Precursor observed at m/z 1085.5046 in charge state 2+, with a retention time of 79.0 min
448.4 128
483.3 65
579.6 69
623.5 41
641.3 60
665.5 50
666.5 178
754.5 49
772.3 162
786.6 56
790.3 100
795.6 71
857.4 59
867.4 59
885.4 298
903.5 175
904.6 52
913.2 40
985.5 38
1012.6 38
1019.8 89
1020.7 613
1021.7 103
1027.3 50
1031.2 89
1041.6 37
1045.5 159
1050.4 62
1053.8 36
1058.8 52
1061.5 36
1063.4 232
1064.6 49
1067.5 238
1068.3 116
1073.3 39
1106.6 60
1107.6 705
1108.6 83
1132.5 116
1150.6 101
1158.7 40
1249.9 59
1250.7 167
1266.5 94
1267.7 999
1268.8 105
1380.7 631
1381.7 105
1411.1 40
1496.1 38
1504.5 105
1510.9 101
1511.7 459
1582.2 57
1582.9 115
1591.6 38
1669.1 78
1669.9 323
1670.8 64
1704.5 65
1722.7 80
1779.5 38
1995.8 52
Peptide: AGSEGVSAMIC[Carbamidomethyl]SPQESMGPLR[Label:13C(6)]
Confidence: 0.99
Alternative assignments: -
Molecular formula: C81[13C]6H146N26O32S3
Explained intensity: 76%
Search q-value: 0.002
Source protein: ATP-dependent RNA helicase MAK5 (MAK5, P38112)
Observed mass: 2168.995 Da
Assignments: 1267.7 y11, 1107.6 y10, 1380.7 y12, 1020.7 y9, 1511.7 y13, 1669.9 y15, 885.4 b10-H2O or y16²⁺, 1063.4 b11, 666.5 y6, 903.5 b10, 1250.7 y11-NH3, 772.3 b9-H2O, 1045.5 b11-H2O, 448.4 y4, 1132.5 b12-H2O, 1582.9 y14, 1504.5 b15, 1268.8 y11 isotope, 1381.7 y12 isotope, 1150.6 b12, 790.3 b9, 1108.6 y10 isotope, 1722.7 b17, 795.6 y7, 579.6 y5, 483.3 b6-H2O, 1670.8 y15 isotope, 641.3 b8-H2O, 904.6 b10 isotope, 1012.6 y19-H2O²⁺, 1591.6 b16

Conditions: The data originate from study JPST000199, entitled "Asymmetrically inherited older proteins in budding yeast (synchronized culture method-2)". Sample source (organism): Saccharomyces cerevisiae. The sample: run type: fraction series; material: mother cells; time: one synchronized cell cycle from virgin G1 cells; fraction: 4. Proteolysis was carried out with trypsin. Tandem mass spectra were obtained on LTQ Orbitrap. Fragment tolerance: 0.5 m/z.